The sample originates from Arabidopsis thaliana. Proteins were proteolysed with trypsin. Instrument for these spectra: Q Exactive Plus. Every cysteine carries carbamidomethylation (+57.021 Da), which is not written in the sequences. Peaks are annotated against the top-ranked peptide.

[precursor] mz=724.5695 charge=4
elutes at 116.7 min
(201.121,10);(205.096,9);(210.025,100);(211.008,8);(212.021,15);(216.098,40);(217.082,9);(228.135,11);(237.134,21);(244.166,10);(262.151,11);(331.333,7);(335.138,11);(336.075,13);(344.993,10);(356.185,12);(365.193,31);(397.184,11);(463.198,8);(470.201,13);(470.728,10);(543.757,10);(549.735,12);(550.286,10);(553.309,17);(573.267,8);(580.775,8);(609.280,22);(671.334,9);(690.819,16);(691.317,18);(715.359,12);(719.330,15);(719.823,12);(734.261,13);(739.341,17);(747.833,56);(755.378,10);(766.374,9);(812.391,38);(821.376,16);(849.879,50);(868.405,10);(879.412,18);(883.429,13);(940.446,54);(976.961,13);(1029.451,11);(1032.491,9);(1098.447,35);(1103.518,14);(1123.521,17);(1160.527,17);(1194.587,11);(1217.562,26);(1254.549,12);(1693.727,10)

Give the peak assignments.
262.151 y_2 +SR | 553.309 y_4 +YK | 755.378 y_6 +SD | 812.391 y_7 +G | 883.429 y_8 +A | 940.446 y_9 +G | 470.728 y_9++ | 1103.518 y_10 +Y | 1160.527 y_11 +G | 580.775 y_11++ | 1217.562 y_12 +G | 609.280 y_12++ | 690.819 y_13++ +Y | 719.330 y_14++ +G | 747.833 y_15++ +G | 821.376 y_16++ +F | 849.879 y_17++ +G | 237.134 b_2 +VH | 365.193 b_3 +Q | 739.341 b_6 +PNY | 868.405 b_7 +E | 1098.447 b_9 +DD | 549.735 b_9++ | 1254.549 b_11 +VG | 543.757 y_10-NH3++ | 205.096 int. GF | 216.098 int. AGS | 335.138 int. GGYG | 734.261 int. PNYEDD | 691.317 y_13++ iso1

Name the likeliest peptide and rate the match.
{"VHQPNYEDDVGFGGYGGYGAGSDYKSR": 0.99}

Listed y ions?
y2, y4, y6, y7, y8, y9, y10, y11, y12, y13, y14, y15, y16 and y17.

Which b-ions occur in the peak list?
b2, b3, b6, b7, b9 and b11.

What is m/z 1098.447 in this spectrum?
m/z 1098.447 is assigned as b_9, that is, the first 9 residues (VHQPNYEDD), charge 1+.